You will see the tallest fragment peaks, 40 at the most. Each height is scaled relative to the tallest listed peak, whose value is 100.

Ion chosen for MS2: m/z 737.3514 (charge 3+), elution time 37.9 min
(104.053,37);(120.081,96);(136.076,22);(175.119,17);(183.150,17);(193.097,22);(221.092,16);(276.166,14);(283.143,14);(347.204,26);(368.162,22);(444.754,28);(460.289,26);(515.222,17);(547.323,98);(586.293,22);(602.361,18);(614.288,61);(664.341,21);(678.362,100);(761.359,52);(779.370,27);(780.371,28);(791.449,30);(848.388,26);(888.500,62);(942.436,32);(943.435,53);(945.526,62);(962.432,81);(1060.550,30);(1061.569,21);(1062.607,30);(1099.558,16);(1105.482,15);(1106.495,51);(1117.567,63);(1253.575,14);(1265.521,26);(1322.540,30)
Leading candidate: DRDQVFSNMGDGPLMSLATR - 99%
Molecular formula: C91H148N28O32S2 | Error: +3.1 ppm | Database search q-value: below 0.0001 | From protein: Metallophosphoesterase (Celly_1626, F0RAA6) | Location: 639-658 | Measured neutral mass: 2209.032 Da
Peak labels:
- 678.36: y6
- 547.32: y5
- 120.08: imm(F)
- 962.43: b8
- 1117.57: y11
- 888.50: y8
- 945.53: y9
- 614.29: b5
- 761.36: b6
- 104.05: imm(M)
- 791.45: y7
- 1322.54: b12
- 1060.55: y10
- 444.75: y8++
- 1265.52: b11
- 848.39: b7
- 460.29: y4
- 347.20: y3
- 586.29: a5
- 515.22: b4
- 175.12: y1
- 1099.56: y11-H2O
- 276.17: y2

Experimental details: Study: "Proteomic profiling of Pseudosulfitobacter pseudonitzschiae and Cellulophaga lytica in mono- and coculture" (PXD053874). Species listed for the study: Cellulophaga lytica and Pseudosulfitobacter pseudonitzschiae. Experimental condition: material: cells from agar colonies; medium: RMAR agar (1.2% agar). Protease for the digest: trypsin. MS/MS on Orbitrap Exploris 480, fragmentation by HCD.